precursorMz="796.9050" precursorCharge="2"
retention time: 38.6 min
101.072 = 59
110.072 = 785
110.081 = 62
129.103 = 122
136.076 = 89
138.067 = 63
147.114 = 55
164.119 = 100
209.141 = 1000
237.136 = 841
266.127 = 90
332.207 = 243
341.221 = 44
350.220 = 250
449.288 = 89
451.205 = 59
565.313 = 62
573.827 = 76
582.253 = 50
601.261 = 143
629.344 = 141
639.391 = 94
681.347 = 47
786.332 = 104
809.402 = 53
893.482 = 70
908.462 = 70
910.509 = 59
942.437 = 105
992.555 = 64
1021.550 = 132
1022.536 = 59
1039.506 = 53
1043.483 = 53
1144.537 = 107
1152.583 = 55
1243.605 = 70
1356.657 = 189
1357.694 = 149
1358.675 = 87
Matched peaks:
ion	m/z
y4	601.26
y6 +GQ	786.33
y8 +GV	942.44
y9 +T	1043.48
y10 +T	1144.54
y11 +V	1243.61
y12 +I	1356.66
b2 +HV	237.14
b3 +I	350.22
b4 +V	449.29
b10	992.56
b11(2+) +H	565.31
b12(2+) +Q	629.34
b3-H2O	332.21
a2	209.14
internal-QH	266.13
internal-GQHQ	451.21
immonium Q	101.07
immonium H	110.07
First choice: HVIVTTGVGQHQMW
Assignment confidence: firm, 99%
Modifications: none
Formula: C71H109N21O19S
Precursor mass error: +1.6 ppm
Explained intensity: 74%
Bond coverage: 9 of 13
Protein: Acetolactate synthase catalytic subunit, mitochondrial (ILV2, P07342)
Residues: 490-503
Specificity: one end was not made by the enzyme

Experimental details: Sample source (organism): Saccharomyces cerevisiae. Proteins were cut into peptides with trypsin. Ions fragmented via HCD.